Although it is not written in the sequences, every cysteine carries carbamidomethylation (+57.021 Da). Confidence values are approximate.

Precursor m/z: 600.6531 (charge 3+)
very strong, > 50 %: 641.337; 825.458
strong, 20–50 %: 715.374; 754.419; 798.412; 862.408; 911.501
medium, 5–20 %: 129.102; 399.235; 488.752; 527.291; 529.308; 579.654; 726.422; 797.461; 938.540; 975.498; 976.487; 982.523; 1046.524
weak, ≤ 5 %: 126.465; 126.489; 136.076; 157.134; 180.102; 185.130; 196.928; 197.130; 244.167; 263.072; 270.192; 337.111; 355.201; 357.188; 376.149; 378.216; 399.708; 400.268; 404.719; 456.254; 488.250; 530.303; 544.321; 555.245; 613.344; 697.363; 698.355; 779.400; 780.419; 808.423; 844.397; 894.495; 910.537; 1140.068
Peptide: RIEQNLALM(+15.99)DAERPK
Assignment confidence: 0.99
Runners-up: n/a
Modifications: oxidation on M9
Chemical formula: C75H130N24O25S
Matched intensity: 86%
Cleavages seen: 11 of 14
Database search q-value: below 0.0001
Taxon: Sordaria macrospora
Neutral mass: 1798.937 Da
Assignments:
129.102 y1-18
157.134 int LA-28
185.130 int LA
244.167 y2
263.072 int M(+15.99)D
270.192 b2
357.188 int AER
399.235 b3
400.268 y3
404.719 b7-17^2+
456.254 y8-64^2+
488.250 y8^2+
527.291 b4
529.308 y4
613.344 a5
641.337 b5
697.363 y6-18
698.355 y6-17
715.374 y6
726.422 a6
754.419 b6
797.461 a7
798.412 y7-64
808.423 b7-17
825.458 b7
844.397 y7-18
862.408 y7
911.501 y8-64
938.540 b8
975.498 y8
1046.524 y9

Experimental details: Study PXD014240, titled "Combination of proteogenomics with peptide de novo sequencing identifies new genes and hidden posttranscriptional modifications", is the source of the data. Species sampled: Sordaria macrospora. Experimental condition: strain: R19027 (wild type); genotype: wild type; genome: PRJNA391581; material: mycelium; time: 7 days; medium: BMM liquid medium; method: trypsin digestion, pH 8. The sample was digested using trypsin.